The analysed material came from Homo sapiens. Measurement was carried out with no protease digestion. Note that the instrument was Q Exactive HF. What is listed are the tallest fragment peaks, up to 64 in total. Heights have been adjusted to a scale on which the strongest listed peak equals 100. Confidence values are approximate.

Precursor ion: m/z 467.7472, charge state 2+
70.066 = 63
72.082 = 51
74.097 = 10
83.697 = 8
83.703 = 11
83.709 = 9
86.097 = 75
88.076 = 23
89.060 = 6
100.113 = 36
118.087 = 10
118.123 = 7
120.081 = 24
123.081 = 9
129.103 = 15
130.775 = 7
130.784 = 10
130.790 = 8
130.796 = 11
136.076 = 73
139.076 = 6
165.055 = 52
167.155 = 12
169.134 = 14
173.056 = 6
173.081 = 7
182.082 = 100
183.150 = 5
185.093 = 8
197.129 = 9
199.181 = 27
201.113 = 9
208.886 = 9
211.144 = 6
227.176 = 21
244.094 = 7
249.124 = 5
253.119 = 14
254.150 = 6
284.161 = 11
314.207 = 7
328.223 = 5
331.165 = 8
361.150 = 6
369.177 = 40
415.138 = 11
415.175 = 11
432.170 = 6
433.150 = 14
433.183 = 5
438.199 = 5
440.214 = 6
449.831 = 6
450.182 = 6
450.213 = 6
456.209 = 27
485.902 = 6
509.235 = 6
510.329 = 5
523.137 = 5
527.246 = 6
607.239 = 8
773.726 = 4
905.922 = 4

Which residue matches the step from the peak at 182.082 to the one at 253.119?
A gap of 71.037 fits alanine (A), residue mass 71.037.

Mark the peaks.
182.082 → y1 +Y
253.119 → y2 +A
227.176 → b2 +II
314.207 → b3 +S
510.329 → b5 +PV
199.181 → a2
169.134 → internal PV-28
173.056 → internal GD
185.093 → internal SP
197.129 → internal PV
244.094 → internal GDA
254.150 → internal PVG
284.161 → internal SPV
369.177 → internal PVGD
440.214 → internal PVGDA
70.066 → P immonium
72.082 → V immonium
86.097 → L/I immonium
136.076 → Y immonium

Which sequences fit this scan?
IISPVGDAY [99%]

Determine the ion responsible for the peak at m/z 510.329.
m/z 510.329 = b5; the first 5 residues (IISPV), charge 1+.

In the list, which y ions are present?
y1 and y2.

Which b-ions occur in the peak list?
b2, b3 and b5.

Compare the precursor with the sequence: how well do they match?
That is an error of -1.0 ppm, since the calculated m/z is 467.7477.